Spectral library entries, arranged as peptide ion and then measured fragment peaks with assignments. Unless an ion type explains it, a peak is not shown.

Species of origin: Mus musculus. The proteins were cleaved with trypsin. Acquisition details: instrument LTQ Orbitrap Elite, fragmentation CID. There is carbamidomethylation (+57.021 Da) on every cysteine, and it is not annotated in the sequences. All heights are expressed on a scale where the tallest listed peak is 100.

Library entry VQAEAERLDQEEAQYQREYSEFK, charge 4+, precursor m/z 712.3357
mz=228.1345, rel=5, ann=b2
mz=294.1823, rel=2, ann=y2
mz=299.1716, rel=2, ann=b3
mz=428.2149, rel=2, ann=b4
mz=506.7541, rel=2, ann=b9++
mz=635.3036, rel=2, ann=b11++
mz=724.8484, rel=2, ann=y11++
mz=740.3476, rel=1, ann=y17+++
mz=783.3712, rel=2, ann=y18+++
mz=789.3581, rel=2, ann=y12++
mz=807.0416, rel=6, ann=y19+++
mz=850.0608, rel=11, ann=y20+++
mz=853.8858, rel=1, ann=y13++
mz=854.3882, rel=2, ann=y13++ isotope
mz=873.7431, rel=100, ann=y21+++
mz=916.4308, rel=4, ann=y22+++
mz=916.7586, rel=9, ann=y22+++ isotope
mz=917.9224, rel=2, ann=y14++
mz=994.5074, rel=2, ann=b9-H2O
ID confidence: 99%

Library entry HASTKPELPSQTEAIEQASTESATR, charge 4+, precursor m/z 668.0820
mz=276.1667, rel=14, ann=y2
mz=347.2039, rel=18, ann=y3
mz=416.2277, rel=6, ann=y4-H2O
mz=434.2363, rel=33, ann=y4
mz=493.2483, rel=7, ann=b14+++
mz=530.9426, rel=15, ann=b15+++
mz=563.2769, rel=25, ann=y5
mz=573.9573, rel=15, ann=b16+++
mz=574.2903, rel=19, ann=b16+++ isotope
mz=616.6426, rel=10, ann=b17+++
mz=616.9776, rel=14, ann=b17+++ isotope
mz=640.3220, rel=100, ann=b18+++
mz=664.3243, rel=15, ann=y6
mz=703.8486, rel=10, ann=b13++
mz=733.3417, rel=11, ann=y7-H2O
mz=739.3673, rel=27, ann=b14++
mz=746.0339, rel=7, ann=b21+++
mz=746.3641, rel=15, ann=b21+++ isotope
mz=751.3583, rel=46, ann=y7
mz=775.0397, rel=21, ann=b22+++
mz=795.9103, rel=42, ann=b15++
mz=798.7224, rel=6, ann=b23+++
mz=799.0522, rel=12, ann=b23+++ isotope
mz=804.3856, rel=8, ann=y8-H2O
mz=822.3990, rel=14, ann=y8
mz=832.4026, rel=17, ann=b24+++
mz=860.4307, rel=15, ann=b16++
mz=860.9324, rel=18, ann=b16++ isotope
mz=924.4613, rel=8, ann=b17++
mz=950.4507, rel=9, ann=y9
ID confidence: 99%